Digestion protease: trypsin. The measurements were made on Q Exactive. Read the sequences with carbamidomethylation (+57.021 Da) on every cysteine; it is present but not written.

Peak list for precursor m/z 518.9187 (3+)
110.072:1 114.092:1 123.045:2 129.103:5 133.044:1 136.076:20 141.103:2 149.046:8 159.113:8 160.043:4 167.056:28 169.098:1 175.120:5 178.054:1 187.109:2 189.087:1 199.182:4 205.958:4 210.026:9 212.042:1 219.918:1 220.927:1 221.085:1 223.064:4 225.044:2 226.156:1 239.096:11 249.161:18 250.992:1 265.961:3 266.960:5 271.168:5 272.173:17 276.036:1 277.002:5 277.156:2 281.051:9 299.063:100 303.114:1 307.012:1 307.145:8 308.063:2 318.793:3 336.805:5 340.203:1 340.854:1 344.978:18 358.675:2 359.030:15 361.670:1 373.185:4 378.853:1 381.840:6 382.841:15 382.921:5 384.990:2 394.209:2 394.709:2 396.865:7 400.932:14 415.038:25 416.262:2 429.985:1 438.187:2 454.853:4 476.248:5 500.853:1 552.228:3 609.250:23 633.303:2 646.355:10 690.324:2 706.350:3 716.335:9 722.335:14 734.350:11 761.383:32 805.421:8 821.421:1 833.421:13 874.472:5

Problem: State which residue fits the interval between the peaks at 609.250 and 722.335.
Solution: The two peaks differ by 113.085; this matches leucine or isoleucine (L/I), residue mass 113.084.

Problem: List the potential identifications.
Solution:
- SERPYTVLGNMCK	99%

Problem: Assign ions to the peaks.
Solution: 129.103 [y1-H2O] | 133.044 [C(cam) immonium] | 136.076 [Y immonium] | 189.087 [a2] | 307.145 [y2] | 358.675 [b6-H2O++] | 361.670 [y6++] | 373.185 [b3] | 438.187 [y3] | 552.228 [y4] | 609.250 [y5] | 633.303 [b5] | 706.350 [a6] | 716.335 [b6-H2O] | 722.335 [y6] | 734.350 [b6] | 805.421 [a7] | 833.421 [b7]